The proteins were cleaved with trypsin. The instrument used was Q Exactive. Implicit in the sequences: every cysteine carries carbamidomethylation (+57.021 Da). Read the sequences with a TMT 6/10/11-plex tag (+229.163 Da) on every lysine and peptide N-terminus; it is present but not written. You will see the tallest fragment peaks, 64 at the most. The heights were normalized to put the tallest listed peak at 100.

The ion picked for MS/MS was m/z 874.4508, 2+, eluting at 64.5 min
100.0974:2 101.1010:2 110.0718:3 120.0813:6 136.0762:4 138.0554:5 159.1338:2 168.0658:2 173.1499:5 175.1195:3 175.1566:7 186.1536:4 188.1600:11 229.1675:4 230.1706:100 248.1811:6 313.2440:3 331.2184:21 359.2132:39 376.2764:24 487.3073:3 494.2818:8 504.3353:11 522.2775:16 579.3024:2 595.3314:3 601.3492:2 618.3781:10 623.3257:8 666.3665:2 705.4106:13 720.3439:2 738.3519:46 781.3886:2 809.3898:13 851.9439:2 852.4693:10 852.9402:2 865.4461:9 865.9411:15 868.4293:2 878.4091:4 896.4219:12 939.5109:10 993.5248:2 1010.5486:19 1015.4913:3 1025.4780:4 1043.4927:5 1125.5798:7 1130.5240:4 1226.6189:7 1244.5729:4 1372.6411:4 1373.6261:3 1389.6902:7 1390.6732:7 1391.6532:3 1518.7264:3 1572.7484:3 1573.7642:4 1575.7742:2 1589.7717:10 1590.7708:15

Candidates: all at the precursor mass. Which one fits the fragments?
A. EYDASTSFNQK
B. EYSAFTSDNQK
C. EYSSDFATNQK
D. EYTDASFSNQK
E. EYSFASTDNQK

D, namely EYTDASFSNQK. Matched fragment ions of the b and y series: 12 for A, 11 for B, 10 for C, 18 for D and 11 for E.

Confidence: 0.99
Assigned peaks:
mz,ion
230.1706,tag ion
738.3519,b4+
359.2132,b1+
376.2764,y1+
331.2184,a1+
1010.5486,y7+
522.2775,b2+
865.9411,p-NH3++
705.4106,y4+
809.3898,b5+
896.4219,b6+
504.3353,y2+
939.5109,y6+
618.3781,y3+
865.4461,p-H2O++
623.3257,b3+
494.2818,a2+
1389.6902,y10+
1226.6189,y9+
1125.5798,y8+
120.0813,immonium F
1043.4927,b7+
136.0762,immonium Y
1130.5240,b8+
1244.5729,b9+
1025.4780,b7-H2O+
878.4091,b6-H2O+
1015.4913,a7+
595.3314,a3+
487.3073,y2-NH3+
868.4293,a6+
720.3439,b4-H2O+
993.5248,y7-NH3+
601.3492,y3-NH3+